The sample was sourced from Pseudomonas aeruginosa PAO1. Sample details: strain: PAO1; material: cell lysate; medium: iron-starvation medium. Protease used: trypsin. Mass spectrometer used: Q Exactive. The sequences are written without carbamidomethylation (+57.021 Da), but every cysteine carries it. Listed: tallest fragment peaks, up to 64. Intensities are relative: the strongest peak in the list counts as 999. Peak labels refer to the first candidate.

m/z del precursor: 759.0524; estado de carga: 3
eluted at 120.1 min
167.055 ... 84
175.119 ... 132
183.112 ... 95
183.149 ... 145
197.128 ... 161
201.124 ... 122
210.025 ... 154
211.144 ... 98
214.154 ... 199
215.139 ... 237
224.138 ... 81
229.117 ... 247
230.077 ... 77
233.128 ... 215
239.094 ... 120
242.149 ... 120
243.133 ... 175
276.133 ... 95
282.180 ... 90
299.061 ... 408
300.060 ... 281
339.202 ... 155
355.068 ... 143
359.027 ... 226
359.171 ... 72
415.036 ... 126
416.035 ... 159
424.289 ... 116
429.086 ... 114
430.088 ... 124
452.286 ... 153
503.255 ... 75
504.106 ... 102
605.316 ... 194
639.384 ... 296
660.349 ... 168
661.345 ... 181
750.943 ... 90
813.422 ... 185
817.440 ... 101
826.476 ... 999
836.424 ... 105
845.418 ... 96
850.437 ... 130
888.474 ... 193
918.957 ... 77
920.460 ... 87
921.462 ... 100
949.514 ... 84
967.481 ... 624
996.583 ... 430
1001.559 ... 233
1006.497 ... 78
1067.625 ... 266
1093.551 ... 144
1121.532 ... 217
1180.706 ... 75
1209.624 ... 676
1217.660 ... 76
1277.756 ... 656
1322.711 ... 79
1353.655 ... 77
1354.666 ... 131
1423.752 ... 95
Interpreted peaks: 836.424 (y7), 949.514 (y8 +L), 1209.624 (y10 +PY), 605.316 (y10(2+)), 1322.711 (y11 +L), 1423.752 (y12 +T), 229.117 (b2 +LD), 201.124 (a2)
Rank 1: LDANYFQTLPYLENFNKGK
Match probability: 90%
Competing matches: none in contention
Chemical formula: C106H155N25O31
Monoisotopic mass: 2274.1321 Da
Bonds covered: 6 of 18
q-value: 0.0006
Protein: Methionine ABC transporter substrate-binding protein (PA3931, Q9HX85)
Residues: 71-89